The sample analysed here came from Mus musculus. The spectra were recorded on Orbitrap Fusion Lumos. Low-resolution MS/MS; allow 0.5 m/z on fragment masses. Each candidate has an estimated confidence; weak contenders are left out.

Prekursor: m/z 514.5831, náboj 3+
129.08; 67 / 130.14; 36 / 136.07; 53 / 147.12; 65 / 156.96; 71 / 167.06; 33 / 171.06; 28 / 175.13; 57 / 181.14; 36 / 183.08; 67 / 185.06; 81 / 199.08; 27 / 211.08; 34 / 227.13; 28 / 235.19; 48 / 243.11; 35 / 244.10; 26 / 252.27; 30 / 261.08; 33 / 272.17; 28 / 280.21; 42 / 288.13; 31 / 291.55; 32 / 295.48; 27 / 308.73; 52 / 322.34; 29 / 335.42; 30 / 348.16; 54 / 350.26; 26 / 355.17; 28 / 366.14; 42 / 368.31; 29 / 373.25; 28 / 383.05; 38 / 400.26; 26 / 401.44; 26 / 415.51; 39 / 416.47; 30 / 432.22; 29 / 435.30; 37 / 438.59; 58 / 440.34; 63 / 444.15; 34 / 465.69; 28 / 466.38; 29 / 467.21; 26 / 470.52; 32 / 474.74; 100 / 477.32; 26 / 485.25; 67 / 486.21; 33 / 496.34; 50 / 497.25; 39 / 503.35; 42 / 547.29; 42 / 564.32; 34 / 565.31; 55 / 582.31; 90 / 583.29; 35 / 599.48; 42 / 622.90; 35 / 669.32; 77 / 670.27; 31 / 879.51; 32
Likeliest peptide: LPSPTS[Phospho]PLSPHSNK
Match confidence: tentative, 60%
Competing matches: LPS[Phospho]PTSPLSPHSNK [doubtful, 35%]
Too few site-determining ions to place the modification firmly.
Protein: Protein piccolo (Pclo, Q9QYX7)
Organism: Mus musculus
Observed mass: 1540.727 Da
Identified fragments under the best match:
147.12 y(1)
261.08 y(2)
348.16 y(3)
485.25 y(4)
582.31 y(5)
669.32 y(6)
879.51 y(8)
440.34 y(8)^2
622.90 y(11)^2
211.08 b(2)
496.34 b(5)
129.08 y(1)-H2O
183.08 a(2)
243.11 y(2)-H2O or y(4)^2
432.22 b(9)-H3PO4^2 or y(8)-NH3^2
583.29 y(5)+i
670.27 y(6)+i